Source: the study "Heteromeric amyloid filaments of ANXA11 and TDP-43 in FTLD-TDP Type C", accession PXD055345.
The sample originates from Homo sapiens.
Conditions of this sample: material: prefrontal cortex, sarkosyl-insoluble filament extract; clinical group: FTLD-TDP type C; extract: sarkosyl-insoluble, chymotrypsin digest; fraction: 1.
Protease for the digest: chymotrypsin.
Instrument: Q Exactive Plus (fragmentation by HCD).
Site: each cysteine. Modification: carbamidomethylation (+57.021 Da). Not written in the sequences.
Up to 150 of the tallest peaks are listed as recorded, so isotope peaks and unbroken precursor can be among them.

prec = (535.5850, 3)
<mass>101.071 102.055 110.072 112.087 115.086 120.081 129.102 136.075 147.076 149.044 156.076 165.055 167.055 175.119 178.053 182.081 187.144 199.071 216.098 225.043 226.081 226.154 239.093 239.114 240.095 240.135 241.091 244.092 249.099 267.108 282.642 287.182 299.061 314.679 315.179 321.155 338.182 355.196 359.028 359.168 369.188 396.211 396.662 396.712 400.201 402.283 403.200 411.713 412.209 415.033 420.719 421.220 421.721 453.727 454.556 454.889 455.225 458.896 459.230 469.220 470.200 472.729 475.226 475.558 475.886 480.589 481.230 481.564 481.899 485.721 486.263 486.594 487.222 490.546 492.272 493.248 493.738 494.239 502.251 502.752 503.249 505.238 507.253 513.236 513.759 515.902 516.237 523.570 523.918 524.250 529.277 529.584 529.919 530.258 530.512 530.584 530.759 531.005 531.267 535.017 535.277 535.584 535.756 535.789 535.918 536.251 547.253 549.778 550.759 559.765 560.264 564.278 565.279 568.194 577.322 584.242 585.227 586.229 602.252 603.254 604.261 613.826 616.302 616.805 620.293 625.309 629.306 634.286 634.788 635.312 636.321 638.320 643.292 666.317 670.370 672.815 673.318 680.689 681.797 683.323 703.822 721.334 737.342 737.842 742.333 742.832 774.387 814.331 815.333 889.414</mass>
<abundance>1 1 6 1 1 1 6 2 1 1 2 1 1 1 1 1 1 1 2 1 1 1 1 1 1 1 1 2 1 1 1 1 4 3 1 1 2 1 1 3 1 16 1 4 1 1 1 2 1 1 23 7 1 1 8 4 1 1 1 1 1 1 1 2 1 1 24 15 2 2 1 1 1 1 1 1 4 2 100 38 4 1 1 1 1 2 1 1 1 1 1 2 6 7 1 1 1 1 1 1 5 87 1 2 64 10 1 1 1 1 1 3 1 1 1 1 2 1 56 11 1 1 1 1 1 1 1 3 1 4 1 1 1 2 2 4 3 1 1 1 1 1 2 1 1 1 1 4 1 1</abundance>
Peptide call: NESRDPDRAPERY (prob. 0.99)
PTMs: none; Bond coverage: 9 of 12; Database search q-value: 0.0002; Protein: BTB/POZ domain-containing protein KCTD16 (KCTD16, Q68DU8); Residues: 210-222; Taxon: Homo sapiens; Precursor neutral mass: 1603.733 Da; Residues whose order the peaks leave open: N1-E2, S3-R4, P10-E11
Annotation:
182.08	y1
338.18	y2
564.28	y4
282.64	y4²⁺
635.31	y5
396.21	y6²⁺
453.73	y7²⁺
502.25	y8²⁺
559.77	y9²⁺
454.56	y11³⁺
244.09	b2
487.22	b4
602.25	b5
814.33	b7
485.72	b8²⁺
634.29	b11²⁺
321.16	y2-NH3
547.25	y4-NH3
774.39	y6-NH3
889.41	y7-NH3
493.25	y8-H2O²⁺
493.74	y8-NH3²⁺
550.76	y9-H2O²⁺
629.31	y10-NH3²⁺
672.82	y11-NH3²⁺
737.34	y12-NH3²⁺
226.08	b2-H2O
469.22	b4-H2O
470.20	b4-NH3
584.24	b5-H2O
585.23	b5-NH3
703.82	b12-NH3²⁺
216.10	a2
459.23	a4
529.58	parent-H2O³⁺
535.58	parent³⁺
359.17	int SRD
369.19	int RDP
666.32	int PDRAPE
102.06	imm. E
112.09	imm. R-NH3
136.08	imm. Y
396.71	y6²⁺ 13C
454.89	y11³⁺ 13C
455.23	y11³⁺ 13C2
494.24	y8-NH3²⁺ 13C
502.75	y8²⁺ 13C
503.25	y8²⁺ 13C2
535.92	parent³⁺ 13C
536.25	parent³⁺ 13C2
560.26	y9²⁺ 13C
565.28	y4 13C
586.23	b5-NH3 13C
603.25	b5 13C
604.26	b5 13C2
634.79	b11²⁺ 13C
673.32	y11-NH3²⁺ 13C
737.84	y12-NH3²⁺ 13C
815.33	b7 13C